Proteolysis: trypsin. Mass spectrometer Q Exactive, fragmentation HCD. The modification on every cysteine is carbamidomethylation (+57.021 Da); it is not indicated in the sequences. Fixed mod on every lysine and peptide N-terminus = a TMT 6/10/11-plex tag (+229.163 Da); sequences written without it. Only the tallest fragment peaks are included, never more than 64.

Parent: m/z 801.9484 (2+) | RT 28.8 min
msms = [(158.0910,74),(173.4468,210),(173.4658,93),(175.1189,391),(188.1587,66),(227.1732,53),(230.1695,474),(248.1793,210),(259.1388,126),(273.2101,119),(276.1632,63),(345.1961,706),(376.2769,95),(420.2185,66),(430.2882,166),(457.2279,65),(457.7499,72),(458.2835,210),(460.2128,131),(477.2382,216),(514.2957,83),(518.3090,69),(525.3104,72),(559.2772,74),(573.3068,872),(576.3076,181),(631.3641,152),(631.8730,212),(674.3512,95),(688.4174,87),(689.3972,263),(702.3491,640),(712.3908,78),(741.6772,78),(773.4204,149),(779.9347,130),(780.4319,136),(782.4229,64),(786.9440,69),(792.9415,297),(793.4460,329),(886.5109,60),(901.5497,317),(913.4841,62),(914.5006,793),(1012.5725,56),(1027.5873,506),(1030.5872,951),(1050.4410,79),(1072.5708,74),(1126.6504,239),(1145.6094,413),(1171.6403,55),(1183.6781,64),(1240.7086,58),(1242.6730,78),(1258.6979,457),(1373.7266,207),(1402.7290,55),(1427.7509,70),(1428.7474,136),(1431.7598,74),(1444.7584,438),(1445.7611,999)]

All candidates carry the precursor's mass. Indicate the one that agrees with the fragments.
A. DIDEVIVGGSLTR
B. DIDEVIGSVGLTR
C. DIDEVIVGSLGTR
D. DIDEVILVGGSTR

Candidate D. For the b and y ions, the match counts are 12 for A, 12 for B, 12 for C and 19 for D.

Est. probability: 99%
Peak annotations: y1-NH3 158.09 | y1 175.12 | IL internal 227.17 | whole tag 230.17 | y2-NH3 259.14 | y2 276.16 | b1 345.20 | y4 420.22 | a2 430.29 | IDEV internal 457.23 | b2 458.28 | y5-NH3 460.21 | y5 477.24 | y6-NH3 559.28 | b3 573.31 | y6 576.31 | a4 674.35 | y7 689.40 | b4 702.35 | precursor-H2O++ 792.94 | precursor-NH3++ 793.45 | a6 886.51 | y9 901.55 | b6 914.50 | y10-H2O 1012.57 | b7 1027.59 | y10 1030.59 | b8 1126.65 | y11 1145.61 | b9 1183.68 | b10 1240.71 | y12 1258.70